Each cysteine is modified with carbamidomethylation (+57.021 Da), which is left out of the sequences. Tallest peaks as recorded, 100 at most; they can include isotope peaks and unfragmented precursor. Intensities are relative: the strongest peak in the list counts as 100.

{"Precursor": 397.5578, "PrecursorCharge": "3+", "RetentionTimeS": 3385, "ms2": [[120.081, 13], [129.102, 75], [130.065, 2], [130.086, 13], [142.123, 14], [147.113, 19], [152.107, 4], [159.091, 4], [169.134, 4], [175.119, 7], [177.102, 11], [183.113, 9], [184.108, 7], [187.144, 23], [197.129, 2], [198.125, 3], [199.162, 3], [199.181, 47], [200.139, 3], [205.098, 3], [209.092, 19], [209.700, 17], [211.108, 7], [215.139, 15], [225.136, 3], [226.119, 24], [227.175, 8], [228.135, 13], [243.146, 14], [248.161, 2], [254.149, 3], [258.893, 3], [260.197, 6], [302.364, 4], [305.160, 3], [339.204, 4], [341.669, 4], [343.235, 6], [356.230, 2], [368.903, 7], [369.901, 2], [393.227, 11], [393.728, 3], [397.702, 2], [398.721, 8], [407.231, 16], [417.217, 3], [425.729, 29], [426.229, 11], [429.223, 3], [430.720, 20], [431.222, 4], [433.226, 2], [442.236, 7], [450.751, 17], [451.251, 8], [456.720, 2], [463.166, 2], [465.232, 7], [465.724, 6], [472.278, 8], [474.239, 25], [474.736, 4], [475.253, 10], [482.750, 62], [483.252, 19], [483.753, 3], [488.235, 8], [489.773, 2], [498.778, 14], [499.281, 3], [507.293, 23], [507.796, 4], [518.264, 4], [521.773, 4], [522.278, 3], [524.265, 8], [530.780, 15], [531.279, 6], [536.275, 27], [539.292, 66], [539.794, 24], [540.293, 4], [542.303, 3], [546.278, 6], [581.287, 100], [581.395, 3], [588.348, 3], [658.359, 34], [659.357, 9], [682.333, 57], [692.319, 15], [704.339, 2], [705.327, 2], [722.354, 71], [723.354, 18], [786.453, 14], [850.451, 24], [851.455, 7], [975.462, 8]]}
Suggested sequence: ILNKWEM(+15.99)LK
Match confidence: very high, 99%
Elemental formula: C55H91N13O14S; Calculated monoisotopic mass: 1189.6529 Da; Precursor mass error: -1.1 ppm; Explained intensity: 57%; Bonds covered: 8 of 8; Residues the ladder does not order: none
Ion assignments: y1-H2O (129.102), y1-NH3 (130.086), y1 (147.113), Imm-W (159.091), a2 (199.181), b2 (227.175), y2 (260.197), y3-CH4SO (343.235), internal-LNK (356.230), y6-CH4SO++ (393.728), y3 (407.231), y6-NH3++ (417.217), y6++ (425.729), y6++ isotope (426.229), internal-NKW (429.223), y7-CH4SO++ (450.751), y7-CH4SO++ isotope (451.251), internal-WEM(+15.99) (463.166), y4-CH4SO (472.278), y7-NH3++ (474.239), y7-NH3++ isotope (474.736), y7++ (482.750), y7++ isotope (483.252), y7++ 2nd isotope (483.753), y8-CH4SO++ (507.293), y8-CH4SO++ isotope (507.796), y4-H2O (518.264), y8-NH3++ (530.780), y8-NH3++ isotope (531.279), y4 (536.275), y8++ (539.292), y8++ isotope (539.794), y8++ 2nd isotope (540.293), y5-CH4SO (658.359), y5-CH4SO isotope (659.357), y5-H2O (704.339), y5-NH3 (705.327), y5 (722.354), y5 isotope (723.354), y6-CH4SO (786.453), y6 (850.451), y6 isotope (851.455)

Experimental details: Species: Homo sapiens. Conditions of this sample: material: cultured breast cancer cells. The peptides come from proteins digested with trypsin. The data were collected using HCD fragmentation.